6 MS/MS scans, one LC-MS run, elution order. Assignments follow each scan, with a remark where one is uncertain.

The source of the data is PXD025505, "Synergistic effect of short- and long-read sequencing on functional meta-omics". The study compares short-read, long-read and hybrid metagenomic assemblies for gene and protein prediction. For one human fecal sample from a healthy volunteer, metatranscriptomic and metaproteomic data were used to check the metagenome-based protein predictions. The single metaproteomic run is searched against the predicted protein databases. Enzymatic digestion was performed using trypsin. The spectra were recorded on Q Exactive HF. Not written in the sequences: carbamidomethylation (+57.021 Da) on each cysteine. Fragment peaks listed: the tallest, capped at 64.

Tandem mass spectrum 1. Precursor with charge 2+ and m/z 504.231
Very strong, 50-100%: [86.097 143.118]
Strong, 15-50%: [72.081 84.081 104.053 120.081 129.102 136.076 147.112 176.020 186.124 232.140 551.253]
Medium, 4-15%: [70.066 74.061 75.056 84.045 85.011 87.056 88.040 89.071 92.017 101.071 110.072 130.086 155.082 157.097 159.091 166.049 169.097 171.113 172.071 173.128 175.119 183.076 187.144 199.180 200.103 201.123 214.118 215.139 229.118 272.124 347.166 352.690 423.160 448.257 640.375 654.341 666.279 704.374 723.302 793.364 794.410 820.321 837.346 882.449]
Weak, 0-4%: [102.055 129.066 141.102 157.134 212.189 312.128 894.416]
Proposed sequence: GINGN[Deamidated]GFDGR (99%)
Share of listed intensity explained: 40%
Ion assignments: imm(L/I) 86.097 | imm(N) 87.056 | imm(D) 88.040 | imm(F) 120.081 | a2+ 143.118 | b2+ 171.113 | y1+ 175.119 | y2+ 232.140 | y3+ 347.166 | y5+ 551.253 | y6+ 666.279 | y7+ 723.302 | y8-NH3+ 820.321 | y8+ 837.346

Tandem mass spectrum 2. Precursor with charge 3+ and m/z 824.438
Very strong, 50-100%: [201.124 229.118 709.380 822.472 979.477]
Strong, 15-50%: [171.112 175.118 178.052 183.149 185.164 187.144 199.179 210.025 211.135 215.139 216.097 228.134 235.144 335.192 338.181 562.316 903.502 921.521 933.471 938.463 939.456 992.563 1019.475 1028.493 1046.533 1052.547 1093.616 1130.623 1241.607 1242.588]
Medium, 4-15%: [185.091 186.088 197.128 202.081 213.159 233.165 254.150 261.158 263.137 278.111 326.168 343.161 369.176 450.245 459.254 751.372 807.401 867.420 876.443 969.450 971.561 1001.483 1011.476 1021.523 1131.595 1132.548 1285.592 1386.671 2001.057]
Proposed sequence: VENYKELGLNSETAVLFNITSK at M+2 (95%)
Share of listed intensity explained: 31%
Ion assignments: a2+ 201.124 | b2+ 229.118 | y3+ 335.192 | b3+ 343.161 | y5+ 562.316 | y6+ 709.380 | y7+ 822.472 | b7+ 876.443 | b8+ 933.471 | y9+ 992.563 | b9+ 1046.533 | y10+ 1093.616

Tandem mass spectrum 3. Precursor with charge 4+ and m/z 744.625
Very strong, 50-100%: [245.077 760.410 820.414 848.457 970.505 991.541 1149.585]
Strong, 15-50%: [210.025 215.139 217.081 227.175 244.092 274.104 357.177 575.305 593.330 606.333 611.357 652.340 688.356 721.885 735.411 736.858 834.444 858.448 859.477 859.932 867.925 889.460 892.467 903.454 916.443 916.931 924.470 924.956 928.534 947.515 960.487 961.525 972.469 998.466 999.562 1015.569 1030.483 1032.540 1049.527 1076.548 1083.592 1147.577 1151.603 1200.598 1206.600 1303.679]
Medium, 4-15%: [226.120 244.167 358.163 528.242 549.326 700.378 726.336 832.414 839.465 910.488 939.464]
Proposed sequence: SADELPTYHLANIVDDHLMEVSHVIR at M+1 (90%)
Share of listed intensity explained: 17%
Ion assignments: b3+ 274.104 | y5+ 611.357 | y21+++ 820.414 | y7+ 839.465 | y16++ 924.470 | y24+++ 939.464 | y8+ 970.505 | y18++ 1049.527 | y9+ 1083.592

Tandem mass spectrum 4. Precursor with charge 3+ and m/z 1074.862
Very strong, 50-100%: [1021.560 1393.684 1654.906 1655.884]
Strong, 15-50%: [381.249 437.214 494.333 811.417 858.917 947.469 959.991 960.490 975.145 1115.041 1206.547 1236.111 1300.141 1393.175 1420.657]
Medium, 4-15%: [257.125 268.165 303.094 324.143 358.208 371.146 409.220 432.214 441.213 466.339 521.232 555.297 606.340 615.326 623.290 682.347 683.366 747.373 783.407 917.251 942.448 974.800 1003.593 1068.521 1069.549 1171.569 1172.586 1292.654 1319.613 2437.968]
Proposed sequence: DLAHWEQIGNILDRPSQLCVENEEISR at M+1 (60%)
Ion assignments: y3-NH3+ 358.208 | a4+ 409.220 | b4+ 437.214 | b5+ 623.290 | y6+ 747.373 | y14++ 858.917 | y24+++ 974.800 | precursor-H2O+++ 1068.521 | y19++ 1115.041 | y20++ 1171.569 | y22++ 1300.141 | y23++ 1393.175 | y23++ M+1 1393.684

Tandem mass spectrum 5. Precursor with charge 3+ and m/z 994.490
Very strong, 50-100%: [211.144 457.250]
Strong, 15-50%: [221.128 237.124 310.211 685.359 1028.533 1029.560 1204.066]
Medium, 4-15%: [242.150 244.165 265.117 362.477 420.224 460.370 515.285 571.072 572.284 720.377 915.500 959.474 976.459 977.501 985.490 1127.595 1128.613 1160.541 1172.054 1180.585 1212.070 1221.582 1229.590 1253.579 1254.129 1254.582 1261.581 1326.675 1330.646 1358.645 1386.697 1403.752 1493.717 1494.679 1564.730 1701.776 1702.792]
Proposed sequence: TYPIVSGIM[Oxidation]TTVHAYTGDQMILDGPQR at M+1 (90%)
Share of listed intensity explained: 58%
Ion assignments: internal PI 211.144 | a2+ 237.124 | b2+ 265.117 | internal PIV 310.211 | y4+ 457.250 | y5+ 572.284 | y6+ 685.359 | y21++ 1160.541 | b11+ 1180.585 | y22++ 1204.066 | y11+ 1229.590 | b23-H2O++ 1253.579 | y12+ 1330.646 | y13+ 1493.717 | y14+ 1564.730 | y15+ 1701.776 | y15+ M+1 1702.792

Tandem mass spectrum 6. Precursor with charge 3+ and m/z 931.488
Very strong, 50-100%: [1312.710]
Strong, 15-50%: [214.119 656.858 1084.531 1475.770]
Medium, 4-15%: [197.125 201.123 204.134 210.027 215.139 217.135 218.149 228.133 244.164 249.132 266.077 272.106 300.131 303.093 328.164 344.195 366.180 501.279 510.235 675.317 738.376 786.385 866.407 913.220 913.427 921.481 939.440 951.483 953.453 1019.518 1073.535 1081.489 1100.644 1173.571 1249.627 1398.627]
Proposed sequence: VNNANIEPVFFAYPDNAELDAIVKK at M+1 (85%)
Share of listed intensity explained: 48%
Ion assignments: b2+ 214.119 | internal NI 228.133 | internal NNA 300.131 | b3+ 328.164 | internal PVF 344.195 | internal FFA 366.180 | y12++ 656.858 | y13++ 738.376 | b9+ 951.483 | y10+ 1100.644 | y12+ 1312.710 | y13+ 1475.770